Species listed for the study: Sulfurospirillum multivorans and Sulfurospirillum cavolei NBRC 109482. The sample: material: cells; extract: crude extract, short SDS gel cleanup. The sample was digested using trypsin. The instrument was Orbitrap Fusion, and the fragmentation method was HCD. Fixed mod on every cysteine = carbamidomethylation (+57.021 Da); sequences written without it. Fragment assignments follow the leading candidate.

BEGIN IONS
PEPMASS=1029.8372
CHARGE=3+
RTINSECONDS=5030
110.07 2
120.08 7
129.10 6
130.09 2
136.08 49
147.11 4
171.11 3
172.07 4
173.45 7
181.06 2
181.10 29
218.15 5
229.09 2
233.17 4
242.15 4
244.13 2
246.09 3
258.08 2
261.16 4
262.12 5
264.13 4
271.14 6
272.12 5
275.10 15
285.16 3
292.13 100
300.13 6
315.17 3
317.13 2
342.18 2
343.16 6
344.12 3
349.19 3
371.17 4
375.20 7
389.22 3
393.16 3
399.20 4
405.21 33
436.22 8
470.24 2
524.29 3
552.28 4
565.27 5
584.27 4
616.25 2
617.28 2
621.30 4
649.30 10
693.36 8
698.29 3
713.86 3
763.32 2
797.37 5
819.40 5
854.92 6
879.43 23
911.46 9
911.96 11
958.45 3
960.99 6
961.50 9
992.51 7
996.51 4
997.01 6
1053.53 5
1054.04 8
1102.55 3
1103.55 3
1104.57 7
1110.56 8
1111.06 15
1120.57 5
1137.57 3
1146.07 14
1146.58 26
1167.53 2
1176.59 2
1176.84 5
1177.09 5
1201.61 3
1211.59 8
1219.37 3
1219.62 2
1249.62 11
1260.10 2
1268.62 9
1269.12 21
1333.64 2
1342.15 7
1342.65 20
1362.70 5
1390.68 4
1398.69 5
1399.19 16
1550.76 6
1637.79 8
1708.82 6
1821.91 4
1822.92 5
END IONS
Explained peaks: 120.08 (imm. F), 129.10 (y1-H2O), 130.09 (y1-NH3), 136.08 (imm. Y), 147.11 (y1), 171.11 (int AV), 218.15 (y2), 229.09 (int NN), 233.17 (int LF-CO), 242.15 (int QL), 246.09 (int NM), 261.16 (int LF), 262.12 (int FN), 264.13 (a2), 275.10 (b2-NH3), 285.16 (int NAV), 292.13 (b2), 300.13 (int ANN), 315.17 (int GEK), 317.13 (int NMA), 349.19 (y3), 371.17 (int ANNA), 375.20 (int LFN), 389.22 (int QLF), 393.16 (int FNM), 399.20 (int NNAV), 405.21 (b3), 436.22 (y4), 524.29 (a4), 552.28 (b4), 565.27 (y5), 649.30 (b5-NH3), 693.36 (y6), 797.37 (b6), 819.40 (y15^2), 854.92 (y16^2), 879.43 (y8), 911.46 (y17^2), 911.96 (y17^2 M+1), 960.99 (y18^2), 961.50 (y18^2 M+1), 992.51 (y9), 996.51 (y19^2), 997.01 (y19^2 M+1), 1053.53 (y20^2), 1054.04 (y20^2 M+1), 1102.55 (y10-H2O), 1103.55 (y10-NH3), 1110.56 (y21^2), 1111.06 (y21^2 M+1), 1120.57 (y10), 1137.57 (y22-NH3^2), 1146.07 (y22^2), 1146.58 (y22^2 M+1), 1167.53 (b10), 1211.59 (y23^2), 1249.62 (y11), 1260.10 (y24-NH3^2), 1268.62 (y24^2), 1269.12 (y24^2 M+1), 1333.64 (y25-NH3^2), 1342.15 (y25^2), 1342.65 (y25^2 M+1), 1362.70 (y12), 1398.69 (y26^2), 1550.76 (y14), 1637.79 (y15), 1708.82 (y16), 1821.91 (y17), 1822.92 (y17 M+1)
Likeliest peptide: YQLFNMANNAVLASGMIEQIGEKESMAK
Estimated confidence: confident
Chemical formula: C133H215N35O43S3
Calculated mass: 3086.4875 Da
Precursor error: +0.7 ppm
Explained intensity: 81%
Bonds covered: 24 of 27
Order not fixed by the main ion series: Y1-Q2, G15-M16, G21-E22